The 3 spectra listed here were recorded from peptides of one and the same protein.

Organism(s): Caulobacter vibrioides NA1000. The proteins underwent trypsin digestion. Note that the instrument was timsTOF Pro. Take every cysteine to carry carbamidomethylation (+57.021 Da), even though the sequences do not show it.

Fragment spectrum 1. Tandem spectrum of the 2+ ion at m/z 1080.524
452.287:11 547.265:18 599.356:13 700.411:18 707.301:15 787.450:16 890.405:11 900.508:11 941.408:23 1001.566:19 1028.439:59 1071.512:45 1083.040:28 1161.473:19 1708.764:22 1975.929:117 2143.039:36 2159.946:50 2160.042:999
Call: ALPVAFTSLTMSPHCGDEVK [99%]
Peaks accounted for:
547.265,y5
707.301,y6
941.408,y8
1028.439,y9
1708.764,y15
890.405,y16++
1975.929,y18
452.287,b5
599.356,b6
700.411,b7
900.508,b9
1001.566,b10
1071.512,precursor-H2O++
2160.042,precursor

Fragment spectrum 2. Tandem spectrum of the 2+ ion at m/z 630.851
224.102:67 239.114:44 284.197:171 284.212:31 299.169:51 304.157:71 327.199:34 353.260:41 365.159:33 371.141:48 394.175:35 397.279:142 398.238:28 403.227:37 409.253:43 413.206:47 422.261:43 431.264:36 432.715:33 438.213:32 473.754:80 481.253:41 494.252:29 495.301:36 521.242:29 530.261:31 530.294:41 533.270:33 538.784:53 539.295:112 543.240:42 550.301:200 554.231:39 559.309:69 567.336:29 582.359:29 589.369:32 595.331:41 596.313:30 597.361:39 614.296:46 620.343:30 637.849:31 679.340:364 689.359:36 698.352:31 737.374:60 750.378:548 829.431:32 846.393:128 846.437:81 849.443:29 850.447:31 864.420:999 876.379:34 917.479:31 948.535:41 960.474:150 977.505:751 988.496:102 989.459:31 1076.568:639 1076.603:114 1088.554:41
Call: AIVLNAEFVER [99%]
Peaks accounted for:
304.157,y2
403.227,y3
550.301,y4
679.340,y5
750.378,y6
864.420,y7
432.715,y7++
977.505,y8
1076.568,y9
538.784,y9++
595.331,y10++
284.197,b3
397.279,b4
582.359,b6
533.270,y4-NH3
960.474,y8-NH3
299.169,int. LNA
327.199,int. VLN
398.238,int. VLNA

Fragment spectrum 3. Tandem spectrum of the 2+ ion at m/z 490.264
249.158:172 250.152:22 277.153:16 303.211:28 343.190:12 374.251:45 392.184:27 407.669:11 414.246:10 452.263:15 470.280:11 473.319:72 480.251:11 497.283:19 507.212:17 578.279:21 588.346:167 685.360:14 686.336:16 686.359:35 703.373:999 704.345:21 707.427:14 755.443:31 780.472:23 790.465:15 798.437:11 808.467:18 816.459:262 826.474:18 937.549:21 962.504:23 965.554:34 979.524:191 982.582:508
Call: YIDDVAKR [99%]
Peaks accounted for:
303.211,y2
374.251,y3
473.319,y4
588.346,y5
703.373,y6
816.459,y7
277.153,b2
392.184,b3
507.212,b4
685.360,y6-H2O
686.336,y6-NH3
343.190,y6-H2O++
798.437,y7-H2O
249.158,a2
979.524,precursor

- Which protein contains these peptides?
  Phosphomannomutase/phosphoglucomutase (CCNA_02347, A0A0H3CAF5).

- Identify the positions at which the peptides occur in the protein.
  AIVLNAEFVER (150-160), YIDDVAKR (175-182), ALPVAFTSLTMSPHCGDEVK (387-406).

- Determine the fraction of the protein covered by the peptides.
  The peptides cover 39 of the 498 residues, i.e. 8%.